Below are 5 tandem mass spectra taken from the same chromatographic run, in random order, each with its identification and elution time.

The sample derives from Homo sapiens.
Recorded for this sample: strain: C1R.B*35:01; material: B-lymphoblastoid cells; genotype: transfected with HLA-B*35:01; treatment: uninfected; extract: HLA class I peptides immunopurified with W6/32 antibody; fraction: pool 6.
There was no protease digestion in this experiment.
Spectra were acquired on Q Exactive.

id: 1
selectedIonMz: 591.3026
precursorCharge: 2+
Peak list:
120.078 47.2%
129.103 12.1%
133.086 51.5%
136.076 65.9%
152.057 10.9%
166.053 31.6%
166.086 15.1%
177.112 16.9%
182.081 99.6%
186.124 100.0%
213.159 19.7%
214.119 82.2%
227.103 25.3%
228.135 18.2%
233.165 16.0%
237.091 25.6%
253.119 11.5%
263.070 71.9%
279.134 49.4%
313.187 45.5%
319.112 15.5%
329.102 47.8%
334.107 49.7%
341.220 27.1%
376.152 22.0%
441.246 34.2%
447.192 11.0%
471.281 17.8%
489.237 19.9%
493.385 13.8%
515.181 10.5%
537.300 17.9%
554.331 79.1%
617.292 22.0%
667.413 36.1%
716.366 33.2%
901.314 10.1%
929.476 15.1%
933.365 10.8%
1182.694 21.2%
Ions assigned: 182.081 y1+ | 253.119 y2+ | 515.181 y4+ | 214.119 b2+ | 313.187 b3+ | 441.246 b4+ | 554.331 b5+ | 667.413 b6+ | 929.476 b8+ | 537.300 b5-NH3+ | 186.124 a2+ | 228.135 VQ internal | 263.070 M(+15.99)D internal | 334.107 M(+15.99)DA internal | 341.220 VQL internal | 376.152 IM(+15.99)D internal | 447.192 IM(+15.99)DA internal | 489.237 LIM(+15.99)D internal | 136.076 Y immonium
Call: NVVQLIM(+15.99)DAY
Match confidence: near certain
Recorded at 73.2 min

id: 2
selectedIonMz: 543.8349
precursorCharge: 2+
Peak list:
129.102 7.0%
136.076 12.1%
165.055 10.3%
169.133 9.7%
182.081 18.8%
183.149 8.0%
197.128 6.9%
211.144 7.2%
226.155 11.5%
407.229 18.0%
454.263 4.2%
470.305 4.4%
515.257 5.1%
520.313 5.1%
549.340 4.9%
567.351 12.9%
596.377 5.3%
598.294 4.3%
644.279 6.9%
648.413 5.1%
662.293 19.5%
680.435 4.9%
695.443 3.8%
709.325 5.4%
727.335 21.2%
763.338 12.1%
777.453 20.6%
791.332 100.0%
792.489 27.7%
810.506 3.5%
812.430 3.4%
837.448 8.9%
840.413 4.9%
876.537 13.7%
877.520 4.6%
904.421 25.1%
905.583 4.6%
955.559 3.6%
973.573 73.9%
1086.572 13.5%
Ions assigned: 182.081 y1+ | 407.229 y3+ | 520.313 y4+ | 648.413 y5+ | 777.453 y6+ | 973.573 y8+ | 211.144 b2+ | 567.351 b5+ | 680.435 b6+ | 905.583 b8+ | 955.559 y8-H2O+ | 549.340 b5-H2O+ | 183.149 a2+ | 454.263 PVEK internal | 136.076 Y immonium
Call: LPVEKLPKY
Match confidence: near certain
Apparently also in the isolation window: DARATM(+15.99)ELY (2+), giving 515.257 b5+ | 662.293 b6+ | 791.332 b7+ | 904.421 b8+
Recorded at 35.9 min

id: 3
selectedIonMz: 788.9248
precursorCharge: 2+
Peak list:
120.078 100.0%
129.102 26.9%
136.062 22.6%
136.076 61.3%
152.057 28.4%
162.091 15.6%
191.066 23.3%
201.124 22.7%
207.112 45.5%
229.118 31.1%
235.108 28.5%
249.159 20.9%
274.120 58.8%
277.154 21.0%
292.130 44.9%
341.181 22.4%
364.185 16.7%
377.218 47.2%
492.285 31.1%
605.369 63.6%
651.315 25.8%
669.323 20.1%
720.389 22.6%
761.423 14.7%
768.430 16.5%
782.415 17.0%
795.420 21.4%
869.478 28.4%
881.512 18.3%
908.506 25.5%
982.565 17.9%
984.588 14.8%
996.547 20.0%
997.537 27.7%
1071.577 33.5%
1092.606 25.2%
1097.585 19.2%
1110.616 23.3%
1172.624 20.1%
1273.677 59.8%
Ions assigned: 191.066 y2+ | 795.420 y7+ | 908.506 y8+ | 1071.577 y9+ | 1172.624 y10+ | 235.108 b2+ | 292.130 b3+ | 669.323 b6+ | 782.415 b7+ | 997.537 b9+ | 1110.616 b10+ | 1273.677 b11+ | 274.120 b3-H2O+ | 651.315 b6-H2O+ | 1092.606 b10-H2O+ | 207.112 a2+ | 201.124 SL internal | 229.118 LD internal | 249.159 YL-CO internal | 277.154 YL internal | 364.185 SLY internal | 492.285 YLKS internal | 120.078 F immonium | 136.076 Y immonium
Call: FSGLTYLKSLYLDG
Match confidence: near certain
Recorded at 72.7 min

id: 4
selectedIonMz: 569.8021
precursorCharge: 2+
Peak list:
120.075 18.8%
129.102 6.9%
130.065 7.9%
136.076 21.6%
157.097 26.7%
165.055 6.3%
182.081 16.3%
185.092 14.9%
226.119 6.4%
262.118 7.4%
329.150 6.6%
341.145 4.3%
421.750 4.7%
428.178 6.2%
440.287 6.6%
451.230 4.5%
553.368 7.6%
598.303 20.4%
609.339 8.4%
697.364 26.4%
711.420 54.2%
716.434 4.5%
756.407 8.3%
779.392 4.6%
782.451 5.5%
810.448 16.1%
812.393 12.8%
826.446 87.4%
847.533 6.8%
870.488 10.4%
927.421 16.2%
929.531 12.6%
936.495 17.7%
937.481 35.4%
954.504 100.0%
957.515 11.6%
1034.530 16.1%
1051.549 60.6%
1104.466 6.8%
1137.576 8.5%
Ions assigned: 182.081 y1+ | 329.150 y2+ | 711.420 y5+ | 826.446 y6+ | 954.504 y7+ | 1051.549 y8+ | 185.092 b2+ | 428.178 b4+ | 697.364 b6+ | 810.448 b7+ | 957.515 b8+ | 936.495 y7-H2O+ | 937.481 y7-NH3+ | 1034.530 y8-NH3+ | 157.097 a2+ | 782.451 a7+ | 226.119 PQ internal | 341.145 PQD internal | 136.076 Y immonium
Call: SPQDLRLFY
Match confidence: near certain
Apparently also in the isolation window: NPDDVFREF (2+), giving 451.230 y3+ | 598.303 y4+ | 812.393 y6+ | 927.421 y7+
Recorded at 58.1 min

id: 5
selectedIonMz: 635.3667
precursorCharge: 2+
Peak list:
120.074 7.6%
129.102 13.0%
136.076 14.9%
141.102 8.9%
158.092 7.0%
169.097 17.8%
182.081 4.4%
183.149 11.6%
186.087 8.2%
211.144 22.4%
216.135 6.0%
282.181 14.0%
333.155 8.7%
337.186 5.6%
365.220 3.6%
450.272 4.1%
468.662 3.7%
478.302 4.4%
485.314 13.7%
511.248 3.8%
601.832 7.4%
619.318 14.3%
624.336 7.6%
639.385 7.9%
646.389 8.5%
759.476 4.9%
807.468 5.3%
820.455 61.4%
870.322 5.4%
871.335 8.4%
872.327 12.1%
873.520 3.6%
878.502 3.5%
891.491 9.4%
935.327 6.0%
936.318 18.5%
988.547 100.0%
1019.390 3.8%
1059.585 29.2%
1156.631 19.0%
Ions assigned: 182.081 y1+ | 511.248 y4+ | 624.336 y5+ | 820.455 y7+ | 891.491 y8+ | 988.547 y9+ | 1059.585 y10+ | 1156.631 y11+ | 211.144 b2+ | 282.181 b3+ | 450.272 b5+ | 646.389 b7+ | 759.476 b8+ | 873.520 b9+ | 183.149 a2+ | 141.102 PA-CO internal | 169.097 PA internal | 216.135 SK internal | 337.186 PAPA internal | 365.220 PAPV internal | 478.302 PAPVI internal | 639.385 PVINSK internal | 136.076 Y immonium
Call: LPAPAPVINSKY
Match confidence: near certain
Recorded at 43.6 min